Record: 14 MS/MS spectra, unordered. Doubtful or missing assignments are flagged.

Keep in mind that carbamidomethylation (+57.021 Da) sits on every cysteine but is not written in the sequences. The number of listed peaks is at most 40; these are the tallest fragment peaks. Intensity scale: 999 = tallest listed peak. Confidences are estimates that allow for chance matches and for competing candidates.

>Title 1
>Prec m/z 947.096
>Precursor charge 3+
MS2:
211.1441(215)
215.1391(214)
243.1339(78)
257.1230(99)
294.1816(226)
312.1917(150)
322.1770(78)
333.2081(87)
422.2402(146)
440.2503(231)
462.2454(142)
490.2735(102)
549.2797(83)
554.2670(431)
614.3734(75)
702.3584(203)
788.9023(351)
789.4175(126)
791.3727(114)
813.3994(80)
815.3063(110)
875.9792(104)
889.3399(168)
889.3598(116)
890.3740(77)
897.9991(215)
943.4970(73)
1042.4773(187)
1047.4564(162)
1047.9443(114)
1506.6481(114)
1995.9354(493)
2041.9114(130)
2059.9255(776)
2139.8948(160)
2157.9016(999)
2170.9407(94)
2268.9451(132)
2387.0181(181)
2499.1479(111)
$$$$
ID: ELPLTQPPSAHSSITSGSCPGT[+79.9663]PEM[+15.9949]R[+6.0201]
Estimated probability: 0.60
Peak identities: 211.1441 [int(LP)] | 215.1391 [a2] | 243.1339 [b2] | 312.1917 [a3] | 322.1770 [b3-H2O] | 440.2503 [int(PLTQ)] | 490.2735 [y4-CH4SO] | 554.2670 [y4] | 791.3727 [y7-H3PO4] | 889.3598 [y7] | 2059.9255 [y20-H3PO4] | 2139.8948 [y20-H2O] | 2157.9016 [y20] | 2387.0181 [y22] | 2499.1479 [y24-H3PO4]

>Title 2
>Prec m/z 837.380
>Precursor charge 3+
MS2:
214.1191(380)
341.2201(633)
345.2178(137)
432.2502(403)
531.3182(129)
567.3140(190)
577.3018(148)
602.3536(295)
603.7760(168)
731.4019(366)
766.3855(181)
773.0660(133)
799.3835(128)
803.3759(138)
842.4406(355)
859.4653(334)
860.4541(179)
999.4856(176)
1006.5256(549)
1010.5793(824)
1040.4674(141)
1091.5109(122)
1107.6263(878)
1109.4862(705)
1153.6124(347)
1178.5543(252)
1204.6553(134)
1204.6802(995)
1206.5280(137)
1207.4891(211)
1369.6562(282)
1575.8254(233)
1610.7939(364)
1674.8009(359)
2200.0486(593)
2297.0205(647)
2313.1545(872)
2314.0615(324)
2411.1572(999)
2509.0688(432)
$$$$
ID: VNSNGK[+4.0251]ES[+79.9663]PGSSEFFQEAVSHGK[+4.0251]
Estimated probability: 0.55
Not ruled out: VNSNGK[+4.0251]ESPGS[+79.9663]SEFFQEAVSHGK[+4.0251] (prob. 0.25); VNSNGK[+4.0251]ESPGSS[+79.9663]EFFQEAVSHGK[+4.0251] (prob. 0.05)
The site of the modification is ambiguous.
Peak identities, assuming the first: 214.1191 [b2] | 345.2178 [y3] | 432.2502 [y4] | 531.3182 [y5] | 577.3018 [y10++] | 602.3536 [y6] | 731.4019 [y7] | 842.4406 [y8-NH3] | 859.4653 [y8] | 999.4856 [y19-H3PO4++] | 1006.5256 [y9] | 1153.6124 [y10] | 1369.6562 [y12] | 1610.7939 [y15] | 2297.0205 [y21]

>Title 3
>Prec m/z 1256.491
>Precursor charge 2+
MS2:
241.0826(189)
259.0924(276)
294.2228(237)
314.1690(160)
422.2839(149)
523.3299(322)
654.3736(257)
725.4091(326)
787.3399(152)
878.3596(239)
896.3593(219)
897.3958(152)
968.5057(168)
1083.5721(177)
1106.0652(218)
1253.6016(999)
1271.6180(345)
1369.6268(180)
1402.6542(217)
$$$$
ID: EEEELS[+79.9663]SQMS[+79.9663]SFNEAMTQIR[+6.0201]
Estimated probability: 0.30
Not ruled out: EEEELSS[+79.9663]QMS[+79.9663]SFNEAMTQIR[+6.0201] (prob. 0.20); EEEELS[+79.9663]SQMSS[+79.9663]FNEAMTQIR[+6.0201] (prob. 0.20); EEEELSS[+79.9663]QMSS[+79.9663]FNEAMTQIR[+6.0201] (prob. 0.15)
The site of the modification is ambiguous.
Peak identities, assuming the first: 241.0826 [b2-H2O] | 259.0924 [b2] | 294.2228 [y2] | 422.2839 [y3] | 523.3299 [y4] | 654.3736 [y5] | 725.4091 [y6] | 968.5057 [y8] | 1271.6180 [y11-H3PO4] | 1402.6542 [y12-H3PO4]

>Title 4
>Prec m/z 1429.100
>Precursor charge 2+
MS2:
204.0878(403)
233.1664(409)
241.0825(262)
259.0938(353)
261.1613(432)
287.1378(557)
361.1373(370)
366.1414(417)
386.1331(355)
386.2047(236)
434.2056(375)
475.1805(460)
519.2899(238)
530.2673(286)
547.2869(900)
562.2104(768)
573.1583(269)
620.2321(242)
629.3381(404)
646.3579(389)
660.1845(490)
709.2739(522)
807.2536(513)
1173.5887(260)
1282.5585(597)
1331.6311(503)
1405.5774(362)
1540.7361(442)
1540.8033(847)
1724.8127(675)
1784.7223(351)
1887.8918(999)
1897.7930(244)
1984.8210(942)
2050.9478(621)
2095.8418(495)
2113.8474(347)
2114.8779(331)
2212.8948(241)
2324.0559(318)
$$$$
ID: LFTNAVESLDEEEK[+4.0251]DYYFSNS[+79.9663]DSA
Estimated probability: 0.95
Formula: C121H170[2H]4N27O51P
Intensity explained: 73%
Peak identities: 233.1664 [a2] | 241.0825 [int(EE-H2O)] | 259.0938 [int(EE)] | 261.1613 [b2] | 287.1378 [int(TNA)] | 361.1373 [y4-H3PO4] | 386.2047 [int(TNAV)] | 434.2056 [int(FTNA)] | 475.1805 [y5-H3PO4] | 519.2899 [a5] | 530.2673 [b5-NH3] | 547.2869 [b5] | 562.2104 [y6-H3PO4] | 573.1583 [y5] | 629.3381 [b6-NH3] | 646.3579 [b6] | 660.1845 [y6] | 709.2739 [y7-H3PO4] | 807.2536 [y7] | 1282.5585 [y11-H3PO4] | 1724.8127 [b15] | 1784.7223 [y15-H3PO4] | 1887.8918 [b16] | 1897.7930 [y16-H3PO4] | 1984.8210 [y17-H3PO4] | 2050.9478 [b17] | 2113.8474 [y18-H3PO4] | 2212.8948 [y19-H3PO4]

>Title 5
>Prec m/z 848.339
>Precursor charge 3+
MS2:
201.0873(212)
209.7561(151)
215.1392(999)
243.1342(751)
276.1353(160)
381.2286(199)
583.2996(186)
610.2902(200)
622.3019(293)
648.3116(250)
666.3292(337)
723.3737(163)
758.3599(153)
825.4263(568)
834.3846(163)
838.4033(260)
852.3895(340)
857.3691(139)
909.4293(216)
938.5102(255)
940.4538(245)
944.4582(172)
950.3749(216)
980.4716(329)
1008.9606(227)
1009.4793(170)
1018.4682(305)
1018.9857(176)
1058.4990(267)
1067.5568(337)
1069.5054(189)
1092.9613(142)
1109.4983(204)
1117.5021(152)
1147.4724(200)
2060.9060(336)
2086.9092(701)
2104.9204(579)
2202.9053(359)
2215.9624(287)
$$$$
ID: IEFQVHALEDES[+79.9663]DGETS[+79.9663]DTEK[+4.0251]
Estimated probability: 0.50
Not ruled out: IEFQVHALEDES[+79.9663]DGET[+79.9663]SDTEK[+4.0251] (prob. 0.35)
The site of the modification is ambiguous.
Peak identities, assuming the first: 215.1392 [a2] | 243.1342 [b2] | 381.2286 [y3] | 666.3292 [y6-H3PO4] | 825.4263 [b7] | 852.3895 [y8-H3PO4] | 938.5102 [b8] | 950.3749 [y8] | 1067.5568 [b9] | 2202.9053 [y19-H3PO4]

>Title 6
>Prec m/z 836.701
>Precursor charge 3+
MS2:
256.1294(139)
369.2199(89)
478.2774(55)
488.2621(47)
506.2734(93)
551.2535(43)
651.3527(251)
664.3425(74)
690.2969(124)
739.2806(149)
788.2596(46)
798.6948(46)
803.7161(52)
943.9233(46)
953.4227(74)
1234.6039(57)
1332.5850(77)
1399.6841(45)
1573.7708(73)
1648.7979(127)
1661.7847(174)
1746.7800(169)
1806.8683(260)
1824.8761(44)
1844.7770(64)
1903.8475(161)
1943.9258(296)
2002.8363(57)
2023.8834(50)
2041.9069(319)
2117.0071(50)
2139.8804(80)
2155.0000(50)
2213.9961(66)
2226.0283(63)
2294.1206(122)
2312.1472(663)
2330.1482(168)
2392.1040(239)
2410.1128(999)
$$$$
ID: SPALHGTPTAGCGS[+79.9663]R[+6.0201]GPS[+79.9663]PSASQR[+6.0201]
Estimated probability: 0.40
Not ruled out: SPALHGTPT[+79.9663]AGCGSR[+6.0201]GPS[+79.9663]PSASQR[+6.0201] (prob. 0.40); SPALHGTPT[+79.9663]AGCGS[+79.9663]R[+6.0201]GPSPSASQR[+6.0201] (prob. 0.05)
The site of the modification is ambiguous.
Peak identities, assuming the first: 256.1294 [b3] | 369.2199 [b4] | 478.2774 [a5] | 488.2621 [b5-H2O] | 506.2734 [b5] | 651.3527 [y6] | 664.3425 [b7] | 1746.7800 [y17-H3PO4] | 1844.7770 [y17] | 2002.8363 [y19] | 2041.9069 [y20-H3PO4] | 2139.8804 [y20] | 2155.0000 [y21-H3PO4] | 2226.0283 [y22-H3PO4]

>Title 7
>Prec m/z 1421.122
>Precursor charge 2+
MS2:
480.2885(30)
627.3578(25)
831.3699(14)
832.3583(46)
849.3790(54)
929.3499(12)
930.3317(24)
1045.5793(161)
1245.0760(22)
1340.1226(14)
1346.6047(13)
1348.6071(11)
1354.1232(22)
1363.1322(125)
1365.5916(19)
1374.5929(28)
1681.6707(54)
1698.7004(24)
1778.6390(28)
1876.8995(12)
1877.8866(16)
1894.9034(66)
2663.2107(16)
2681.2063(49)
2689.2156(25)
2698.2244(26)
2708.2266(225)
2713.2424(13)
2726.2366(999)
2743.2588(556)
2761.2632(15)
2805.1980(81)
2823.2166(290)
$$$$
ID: QGS[+79.9663]R[+6.0201]ESTDGSTNSNSSDGTFIFPTTR[+6.0201]
Estimated probability: 0.40
Not ruled out: QGSR[+6.0201]ES[+79.9663]TDGSTNSNSSDGTFIFPTTR[+6.0201] (prob. 0.15)
The site of the modification is ambiguous.
Peak identities, assuming the first: 480.2885 [y4] | 627.3578 [y5] | 849.3790 [b8-H3PO4] | 929.3499 [b8-H2O] | 930.3317 [b8-NH3] | 1045.5793 [y9] | 1245.0760 [y23++] | 1681.6707 [b16] | 1698.7004 [b17-H3PO4] | 1778.6390 [b17-H2O] | 1876.8995 [y18-H2O] | 1877.8866 [y18-NH3] | 1894.9034 [y18]

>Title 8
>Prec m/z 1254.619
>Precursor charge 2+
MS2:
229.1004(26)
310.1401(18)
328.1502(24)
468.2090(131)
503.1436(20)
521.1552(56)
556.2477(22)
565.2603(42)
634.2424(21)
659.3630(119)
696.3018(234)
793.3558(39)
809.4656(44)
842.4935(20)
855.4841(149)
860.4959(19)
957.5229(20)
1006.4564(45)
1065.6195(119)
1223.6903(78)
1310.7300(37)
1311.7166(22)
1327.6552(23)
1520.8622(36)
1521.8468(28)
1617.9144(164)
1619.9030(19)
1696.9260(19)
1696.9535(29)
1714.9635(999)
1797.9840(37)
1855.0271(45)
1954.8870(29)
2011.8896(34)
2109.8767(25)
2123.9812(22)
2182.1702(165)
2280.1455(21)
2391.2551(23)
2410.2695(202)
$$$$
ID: PMPTEGT[+79.9663]PPPLSGTPIPVPAYFR[+6.0201]
Estimated probability: 0.98
Formula: C107[13C]6H173N26O34PS
Intensity explained: 73%
Peak identities: 229.1004 [b2] | 310.1401 [int(PTE-H2O)] | 328.1502 [int(PTE)] | 556.2477 [b5] | 659.3630 [y5] | 696.3018 [b7-H3PO4] | 793.3558 [b8-H3PO4] | 809.4656 [y15++] | 855.4841 [y7] | 1065.6195 [y9] | 1223.6903 [y11] | 1310.7300 [y12] | 1520.8622 [y14] | 1617.9144 [y15] | 1696.9535 [y16-H2O] | 1714.9635 [y16] | 1855.0271 [y18-H3PO4] | 2182.1702 [y21-H3PO4] | 2280.1455 [y21]

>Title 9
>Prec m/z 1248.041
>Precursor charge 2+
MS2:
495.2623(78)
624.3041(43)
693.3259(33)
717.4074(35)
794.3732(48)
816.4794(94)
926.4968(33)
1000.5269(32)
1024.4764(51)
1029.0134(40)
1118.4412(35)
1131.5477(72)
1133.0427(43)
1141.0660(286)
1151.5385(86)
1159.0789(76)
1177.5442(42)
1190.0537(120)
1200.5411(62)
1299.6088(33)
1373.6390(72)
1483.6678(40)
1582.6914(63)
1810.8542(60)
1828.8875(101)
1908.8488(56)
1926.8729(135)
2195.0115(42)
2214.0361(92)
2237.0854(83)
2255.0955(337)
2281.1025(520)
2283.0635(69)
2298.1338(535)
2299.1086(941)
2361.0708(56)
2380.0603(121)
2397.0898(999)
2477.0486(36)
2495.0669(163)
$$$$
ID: IEIDNK[+4.0251]VS[+79.9663]DEEDK[+4.0251]TS[+79.9663]EGQER[+6.0201]
Estimated probability: 0.70
Not ruled out: IEIDNK[+4.0251]VS[+79.9663]DEEDK[+4.0251]T[+79.9663]SEGQER[+6.0201] (prob. 0.15)
The site of the modification is ambiguous.
Peak identities, assuming the first: 495.2623 [y4] | 624.3041 [y5] | 693.3259 [y6-H3PO4] | 717.4074 [b6] | 794.3732 [y7-H3PO4] | 816.4794 [b7] | 926.4968 [y8-H3PO4] | 1000.5269 [b9-H3PO4] | 1024.4764 [y8] | 1299.6088 [y11-H3PO4] | 1373.6390 [b12-H3PO4] | 1926.8729 [y16-H3PO4] | 2495.0669 [p]

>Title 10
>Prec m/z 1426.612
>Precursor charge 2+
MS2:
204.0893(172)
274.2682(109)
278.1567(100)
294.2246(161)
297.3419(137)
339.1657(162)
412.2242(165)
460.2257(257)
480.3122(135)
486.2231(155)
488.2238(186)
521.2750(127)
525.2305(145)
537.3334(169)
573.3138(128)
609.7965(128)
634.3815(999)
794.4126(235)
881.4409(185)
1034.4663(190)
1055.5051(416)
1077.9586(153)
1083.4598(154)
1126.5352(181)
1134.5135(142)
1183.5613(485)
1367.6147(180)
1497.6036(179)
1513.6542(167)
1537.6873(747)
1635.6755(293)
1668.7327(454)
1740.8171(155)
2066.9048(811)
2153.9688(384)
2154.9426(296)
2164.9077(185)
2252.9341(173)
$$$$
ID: GMEGLISPTEAMGNS[+79.9663]NGASSSCPGWLR[+6.0201]
Estimated probability: 0.99
Formula: C107[13C]6H181N34O44PS3
Intensity explained: 64%
Peak identities: 294.2246 [y2] | 460.2257 [a5] | 488.2238 [b5] | 537.3334 [y4] | 634.3815 [y5] | 794.4126 [y6] | 881.4409 [y7] | 1055.5051 [y9] | 1126.5352 [y10] | 1183.5613 [y11] | 1537.6873 [y15-H3PO4] | 1635.6755 [y15] | 1668.7327 [y16-H3PO4] | 2066.9048 [y20-H3PO4] | 2153.9688 [y21-H3PO4] | 2164.9077 [y20]

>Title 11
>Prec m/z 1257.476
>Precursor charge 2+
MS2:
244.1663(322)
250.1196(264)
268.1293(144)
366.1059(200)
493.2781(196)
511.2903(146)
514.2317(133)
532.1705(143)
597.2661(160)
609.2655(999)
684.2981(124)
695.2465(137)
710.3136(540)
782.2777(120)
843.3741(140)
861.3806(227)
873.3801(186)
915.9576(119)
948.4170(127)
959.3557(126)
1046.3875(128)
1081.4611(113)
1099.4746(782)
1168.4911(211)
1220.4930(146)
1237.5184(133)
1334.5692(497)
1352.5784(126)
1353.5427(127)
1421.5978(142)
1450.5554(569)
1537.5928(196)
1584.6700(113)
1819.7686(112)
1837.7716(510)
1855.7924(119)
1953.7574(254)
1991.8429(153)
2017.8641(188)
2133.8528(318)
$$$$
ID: YTPTS[+79.9663]PSYSPSS[+79.9663]PEYTPTS[+79.9663]PK
Estimated probability: 0.65
Not ruled out: YT[+79.9663]PTSPSYSPSS[+79.9663]PEYTPTS[+79.9663]PK (prob. 0.05)
The site of the modification is ambiguous.
Peak identities, assuming the first: 244.1663 [y2] | 366.1059 [int(PTS[+79.9663])] | 511.2903 [y5-H3PO4] | 609.2655 [y5] | 710.3136 [y6] | 873.3801 [y7] | 959.3557 [b8-H2O] | 1046.3875 [b9-H2O] | 1081.4611 [y9-H2O] | 1099.4746 [y9] | 1168.4911 [y10-H3PO4] | 1352.5784 [y12-H3PO4] | 1450.5554 [y12] | 1537.5928 [y13] | 1953.7574 [y17-H3PO4]

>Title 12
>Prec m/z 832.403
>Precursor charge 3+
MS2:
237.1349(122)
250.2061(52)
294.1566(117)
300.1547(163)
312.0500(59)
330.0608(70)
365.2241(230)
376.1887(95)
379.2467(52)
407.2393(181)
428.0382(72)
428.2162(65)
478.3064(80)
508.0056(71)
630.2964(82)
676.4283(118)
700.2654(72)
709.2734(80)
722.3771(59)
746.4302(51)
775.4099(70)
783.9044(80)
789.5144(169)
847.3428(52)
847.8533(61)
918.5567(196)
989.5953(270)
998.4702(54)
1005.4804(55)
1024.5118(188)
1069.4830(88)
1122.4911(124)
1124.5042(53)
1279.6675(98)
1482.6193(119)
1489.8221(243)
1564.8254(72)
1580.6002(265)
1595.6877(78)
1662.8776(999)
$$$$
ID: VHGLPTTS[+79.9663]PSGM[+15.9949]NMAELAQQVVK[+4.0251]
Estimated probability: 0.55
Not ruled out: VHGLPTT[+79.9663]SPSGM[+15.9949]NMAELAQQVVK[+4.0251] (prob. 0.10); VHGLPT[+79.9663]TSPSGM[+15.9949]NMAELAQQVVK[+4.0251] (prob. 0.10); VHGLPTTSPS[+79.9663]GM[+15.9949]NMAELAQQVVK[+4.0251] (prob. 0.05)
The site of the modification is ambiguous.
Peak identities, assuming the first: 237.1349 [b2] | 250.2061 [y2] | 294.1566 [b3] | 300.1547 [int(PTT)] | 379.2467 [a4] | 407.2393 [b4] | 676.4283 [y6] | 775.4099 [b8-H3PO4] | 789.5144 [y7] | 918.5567 [y8] | 989.5953 [y9]

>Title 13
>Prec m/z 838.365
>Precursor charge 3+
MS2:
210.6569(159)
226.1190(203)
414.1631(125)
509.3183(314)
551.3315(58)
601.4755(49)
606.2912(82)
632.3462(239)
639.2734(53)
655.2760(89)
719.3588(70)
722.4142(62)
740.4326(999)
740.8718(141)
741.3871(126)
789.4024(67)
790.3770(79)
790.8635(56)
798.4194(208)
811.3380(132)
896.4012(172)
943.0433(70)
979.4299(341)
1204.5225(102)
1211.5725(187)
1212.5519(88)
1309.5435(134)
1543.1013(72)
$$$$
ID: GSGHSQEQPAPQPSGGDPS[+79.9663]PPQER[+6.0201]
Estimated probability: 0.60
Peak identities: 414.1631 [int(PSGGD)] | 606.2912 [y12-H3PO4++] | 632.3462 [y5] | 655.2760 [y12++] | 798.4194 [y7-H3PO4] | 811.3380 [b8] | 896.4012 [y7] | 979.4299 [b10] | 1204.5225 [b12] | 1211.5725 [y12-H3PO4] | 1309.5435 [y12]

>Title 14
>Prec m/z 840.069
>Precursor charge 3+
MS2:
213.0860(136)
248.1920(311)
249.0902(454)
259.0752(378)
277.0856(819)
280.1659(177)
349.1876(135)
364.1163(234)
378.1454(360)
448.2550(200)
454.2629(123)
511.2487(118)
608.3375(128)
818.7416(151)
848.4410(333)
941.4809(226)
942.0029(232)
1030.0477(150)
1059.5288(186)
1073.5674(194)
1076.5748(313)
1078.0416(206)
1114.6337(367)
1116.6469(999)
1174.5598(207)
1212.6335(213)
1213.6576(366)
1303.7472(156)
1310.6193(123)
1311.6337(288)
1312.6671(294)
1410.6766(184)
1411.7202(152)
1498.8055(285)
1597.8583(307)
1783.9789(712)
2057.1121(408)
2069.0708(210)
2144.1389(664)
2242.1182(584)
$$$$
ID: M[+15.9949]ESSSVSVVSVVHDTSTELLS[+79.9663]PK[+4.0251]
Estimated probability: 0.85
Formula: C102H169[2H]4N26O43PS
Intensity explained: 68%
Peak identities: 213.0860 [b2-CH4SO] | 248.1920 [y2] | 249.0902 [a2] | 259.0752 [b2-H2O] | 277.0856 [b2] | 364.1163 [b3] | 378.1454 [int(LS[+79.9663]P)] | 511.2487 [y4-NH3] | 818.7416 [p-CH4SO+++] | 848.4410 [y15++] | 941.4809 [y17++] | 1059.5288 [y9] | 1076.5748 [y10-H3PO4] | 1078.0416 [y20++] | 1174.5598 [y10] | 1213.6576 [y11-H3PO4] | 1311.6337 [y11] | 1410.6766 [y12] | 1498.8055 [y14-H3PO4] | 1597.8583 [y15-H3PO4] | 1783.9789 [y17-H3PO4] | 2057.1121 [y20-H3PO4] | 2144.1389 [y21-H3PO4] | 2242.1182 [y21]

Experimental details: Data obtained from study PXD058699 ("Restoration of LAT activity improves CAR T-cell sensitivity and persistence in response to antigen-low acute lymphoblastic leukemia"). Source organism: Homo sapiens. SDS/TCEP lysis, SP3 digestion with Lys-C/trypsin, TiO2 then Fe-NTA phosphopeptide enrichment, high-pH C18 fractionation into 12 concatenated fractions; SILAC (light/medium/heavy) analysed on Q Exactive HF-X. Enzymatic digestion was performed using trypsin. The measurements were made on Q Exactive HF-X. Peaks come from MaxQuant's processed lists, in which most multiply charged fragments are given as 1+.